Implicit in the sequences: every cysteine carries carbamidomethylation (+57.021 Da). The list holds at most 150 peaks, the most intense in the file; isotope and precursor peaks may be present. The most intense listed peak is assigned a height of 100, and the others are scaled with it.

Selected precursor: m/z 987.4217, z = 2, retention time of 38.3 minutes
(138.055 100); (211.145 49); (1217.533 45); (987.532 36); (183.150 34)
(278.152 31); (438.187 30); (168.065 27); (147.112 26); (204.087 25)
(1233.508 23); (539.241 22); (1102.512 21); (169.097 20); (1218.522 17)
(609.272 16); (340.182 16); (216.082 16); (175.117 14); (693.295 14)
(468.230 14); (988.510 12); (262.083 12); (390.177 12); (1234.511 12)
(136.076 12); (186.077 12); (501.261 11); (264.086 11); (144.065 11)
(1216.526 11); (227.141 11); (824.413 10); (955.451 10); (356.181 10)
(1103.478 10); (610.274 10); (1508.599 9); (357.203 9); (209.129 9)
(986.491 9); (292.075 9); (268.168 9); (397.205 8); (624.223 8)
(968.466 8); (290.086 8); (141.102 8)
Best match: (+26.02)-LAEQAERYDDM(+15.99)ATCMK
Probability correct: 85%
Not ruled out: none
Explained intensity: 39%; Backbone bonds with an ion: 9 of 15; Source protein: 14-3-3 protein theta (Ywhaq, P68254); Species: Mus musculus; Residues the ladder does not order: L1-A2, Q4-R7, Y8-D9, M11-A12
Interpreted peaks: 147.112 = y1; 278.152 = y2; 438.187 = y3; 539.241 = y4; 211.145 = b2; 340.182 = b3; 824.413 = b7; 1102.512 = b9; 1217.533 = b10; 609.272 = b10^2; 183.150 = a2; 262.083 = TC internal; 292.075 = CM internal; 136.076 = imm. Y

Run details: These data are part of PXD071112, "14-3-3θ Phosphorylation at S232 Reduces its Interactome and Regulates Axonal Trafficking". Taxonomy: Mus musculus. Recorded for this sample: material: cerebral cortex; genotype: Cre control; sex: female; time: 3 months of age; extract: anti-14-3-3θ immunoprecipitation. Cleavage enzyme: trypsin. Acquired on LTQ Orbitrap Velos with HCD.